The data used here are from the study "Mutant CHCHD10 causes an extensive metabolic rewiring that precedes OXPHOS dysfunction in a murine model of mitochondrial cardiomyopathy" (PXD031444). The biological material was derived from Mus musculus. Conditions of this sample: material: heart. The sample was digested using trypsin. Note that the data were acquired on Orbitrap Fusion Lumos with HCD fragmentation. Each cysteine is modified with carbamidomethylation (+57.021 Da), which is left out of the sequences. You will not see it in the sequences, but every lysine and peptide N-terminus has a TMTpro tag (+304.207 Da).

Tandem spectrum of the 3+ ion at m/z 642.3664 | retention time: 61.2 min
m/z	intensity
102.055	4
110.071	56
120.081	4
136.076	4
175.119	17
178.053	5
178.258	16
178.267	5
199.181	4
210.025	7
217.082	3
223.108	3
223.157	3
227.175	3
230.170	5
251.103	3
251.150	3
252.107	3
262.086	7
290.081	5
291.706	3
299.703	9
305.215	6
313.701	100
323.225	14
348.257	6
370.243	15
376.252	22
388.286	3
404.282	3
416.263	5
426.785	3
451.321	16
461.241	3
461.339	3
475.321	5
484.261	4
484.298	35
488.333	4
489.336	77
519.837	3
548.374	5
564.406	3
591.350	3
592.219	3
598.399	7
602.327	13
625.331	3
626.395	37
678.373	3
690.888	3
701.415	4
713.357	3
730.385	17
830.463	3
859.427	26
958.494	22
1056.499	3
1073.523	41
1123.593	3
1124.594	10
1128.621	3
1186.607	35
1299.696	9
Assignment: AIHILDVEQGQLER - 99%
PTMs: only the fixed ones | Formula: C78[13C]7H142N22[15N]2O26 | Monoisotopic mass: 1924.0703 Da | Error: +3.7 ppm | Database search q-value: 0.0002 | From protein: WD repeat-containing protein 55 (Wdr55, Q9CX97) | Location: 108-121 | Species: Mus musculus | Observed mass: 1924.077 Da | Order not fixed by the main ion series: Q11-E13
Interpreted peaks: 102.055 = immonium E | 110.071 = immonium H | 175.119 = y1 | 199.181 = int(IL-CO) | 223.157 = int(IH-CO) | 227.175 = int(IL) | 251.150 = int(IH) | 305.215 = whole tag | 313.701 = b3 2+ | 348.257 = a1 | 370.243 = b4 2+ | 376.252 = b1 | 426.785 = b5 2+ | 461.339 = a2 | 484.298 = b6 2+ | 489.336 = b2 | 598.399 = a3 | 602.327 = y5 | 626.395 = b3 | 690.888 = b10 2+ | 713.357 = y6-NH3 | 730.385 = y6 | 859.427 = y7 | 958.494 = y8 | 1056.499 = y9-NH3 | 1073.523 = y9 | 1186.607 = y10 | 1299.696 = y11